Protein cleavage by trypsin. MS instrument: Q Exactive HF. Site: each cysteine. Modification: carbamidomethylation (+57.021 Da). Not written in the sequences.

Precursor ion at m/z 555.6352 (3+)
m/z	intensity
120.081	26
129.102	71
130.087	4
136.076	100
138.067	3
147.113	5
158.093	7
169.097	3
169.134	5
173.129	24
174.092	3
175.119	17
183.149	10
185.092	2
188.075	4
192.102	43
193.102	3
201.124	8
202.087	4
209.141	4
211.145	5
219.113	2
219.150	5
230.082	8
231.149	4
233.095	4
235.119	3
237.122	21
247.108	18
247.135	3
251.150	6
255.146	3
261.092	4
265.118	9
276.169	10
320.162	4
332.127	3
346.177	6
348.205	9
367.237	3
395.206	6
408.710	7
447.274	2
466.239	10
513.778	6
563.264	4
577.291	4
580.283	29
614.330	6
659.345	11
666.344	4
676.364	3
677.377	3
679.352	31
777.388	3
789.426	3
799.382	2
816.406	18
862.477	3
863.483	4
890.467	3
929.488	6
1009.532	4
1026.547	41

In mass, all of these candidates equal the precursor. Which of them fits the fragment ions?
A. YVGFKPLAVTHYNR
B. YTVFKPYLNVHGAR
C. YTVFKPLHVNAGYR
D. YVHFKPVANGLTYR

YTVFKPLHVNAGYR, option C. In terms of matched b and y ions, the counts are 3 for A, 5 for B, 11 for C and 1 for D.

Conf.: 99%
Annotated peaks: y1 at 175.12, y3 at 395.21, y4 at 466.24, y5 at 580.28, y6 at 679.35, y7 at 816.41, y7++ at 408.71, y8 at 929.49, y9 at 1026.55, y9++ at 513.78, b2 at 265.12, y1-NH3 at 158.09, y5-NH3 at 563.26, y7-NH3 at 799.38, y9-NH3 at 1009.53, b2-H2O at 247.11, b3-H2O at 346.18, a2 at 237.12, internal TV-CO at 173.13, internal PL-CO at 183.15, internal TV at 201.12, internal PL at 211.15, internal LH at 251.15, internal FK at 276.17, internal PLH at 348.21, internal PLHV at 447.27, F immonium at 120.08, Y immonium at 136.08